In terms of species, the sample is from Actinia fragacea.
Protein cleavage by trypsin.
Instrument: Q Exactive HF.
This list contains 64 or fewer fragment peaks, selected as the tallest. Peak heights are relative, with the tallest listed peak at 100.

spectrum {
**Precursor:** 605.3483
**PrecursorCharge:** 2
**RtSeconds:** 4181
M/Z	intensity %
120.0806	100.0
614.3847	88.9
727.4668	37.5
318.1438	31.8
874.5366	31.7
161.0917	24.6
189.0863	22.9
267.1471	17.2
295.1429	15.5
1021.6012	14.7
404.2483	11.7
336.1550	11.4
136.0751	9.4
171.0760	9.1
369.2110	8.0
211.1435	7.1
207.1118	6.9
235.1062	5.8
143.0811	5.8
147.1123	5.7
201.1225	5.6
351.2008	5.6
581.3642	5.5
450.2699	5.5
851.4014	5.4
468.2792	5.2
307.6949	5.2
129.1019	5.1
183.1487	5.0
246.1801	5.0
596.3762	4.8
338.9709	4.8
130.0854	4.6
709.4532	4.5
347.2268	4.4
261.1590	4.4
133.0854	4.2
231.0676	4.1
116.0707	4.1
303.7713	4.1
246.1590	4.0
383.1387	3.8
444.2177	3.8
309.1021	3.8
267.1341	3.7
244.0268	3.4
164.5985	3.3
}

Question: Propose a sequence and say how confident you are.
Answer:
1. TSFFLPLGTVK (prob. 0.99)

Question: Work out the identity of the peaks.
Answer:
  147.1123 y1
  246.1801 y2
  347.2268 y3
  404.2483 y4
  614.3847 y6
  307.6949 y6^2
  727.4668 y7
  874.5366 y8
  1021.6012 y9
  189.0863 b2
  336.1550 b3
  129.1019 y1-H2O
  130.0854 y1-NH3
  596.3762 y6-H2O
  709.4532 y7-H2O
  171.0760 b2-H2O
  318.1438 b3-H2O
  161.0917 a2
  183.1487 int LP-CO
  201.1225 int TV
  207.1118 int SF-CO
  211.1435 int LP
  235.1062 int SF
  261.1590 int FL
  267.1471 int FF-CO
  295.1429 int FF
  369.2110 int PLGT
  468.2792 int PLGTV
  120.0806 imm F

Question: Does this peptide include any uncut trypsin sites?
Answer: Zero missed sites.

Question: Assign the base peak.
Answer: The peak at m/z 120.0806 is imm F: the immonium ion of phenylalanine.

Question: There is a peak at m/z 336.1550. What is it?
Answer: The identity of the m/z 336.1550 peak is b3: the first 3 residues (TSF), charge 1+.